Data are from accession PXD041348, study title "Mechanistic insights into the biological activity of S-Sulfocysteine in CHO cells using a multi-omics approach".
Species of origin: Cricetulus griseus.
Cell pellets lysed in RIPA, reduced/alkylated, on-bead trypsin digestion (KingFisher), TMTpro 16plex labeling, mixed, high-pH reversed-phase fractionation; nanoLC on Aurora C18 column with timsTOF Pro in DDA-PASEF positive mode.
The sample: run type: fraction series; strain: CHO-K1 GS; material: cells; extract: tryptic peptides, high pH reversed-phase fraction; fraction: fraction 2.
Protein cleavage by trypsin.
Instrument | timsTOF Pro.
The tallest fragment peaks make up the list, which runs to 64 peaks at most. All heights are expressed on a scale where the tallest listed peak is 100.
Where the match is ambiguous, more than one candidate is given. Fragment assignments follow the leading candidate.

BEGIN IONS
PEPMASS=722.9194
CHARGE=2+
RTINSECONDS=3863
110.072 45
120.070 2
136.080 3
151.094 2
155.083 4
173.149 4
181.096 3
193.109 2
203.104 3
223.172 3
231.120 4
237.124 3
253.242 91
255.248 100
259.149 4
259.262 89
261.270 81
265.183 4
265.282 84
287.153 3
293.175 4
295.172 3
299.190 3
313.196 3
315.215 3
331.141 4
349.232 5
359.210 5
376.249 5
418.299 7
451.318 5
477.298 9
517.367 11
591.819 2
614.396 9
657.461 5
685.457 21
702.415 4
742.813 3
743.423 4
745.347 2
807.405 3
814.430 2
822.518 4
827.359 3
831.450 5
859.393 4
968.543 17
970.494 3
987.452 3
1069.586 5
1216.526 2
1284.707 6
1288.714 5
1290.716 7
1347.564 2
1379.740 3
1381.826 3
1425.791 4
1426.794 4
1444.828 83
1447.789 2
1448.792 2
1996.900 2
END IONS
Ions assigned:
  451.32 y1
  743.42 y3
  968.54 y6
  1069.59 y7
  376.25 b1
  477.30 b2
  702.42 b5
  831.45 b6
  1444.83 precursor
Candidate peptides:
* (+304.21)-ATPGAEYK(+304.21): 0.90
Mods: a TMTpro tag on the N-terminus and a TMTpro tag on K8
Formula: C53[13C]14H107N11[15N]4O19
Matched intensity: 17%
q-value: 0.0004
Measured neutral mass: 1443.824 Da
Order not fixed by the main ion series: P3-A5
Probable second peptide in the scan: (+304.21)-IVPAHMNDQNQEEPSR [z=3] - b2 517.37, b4 685.46, y6 745.35, b5 822.52, y7 859.39, y8 987.45, y11 1347.56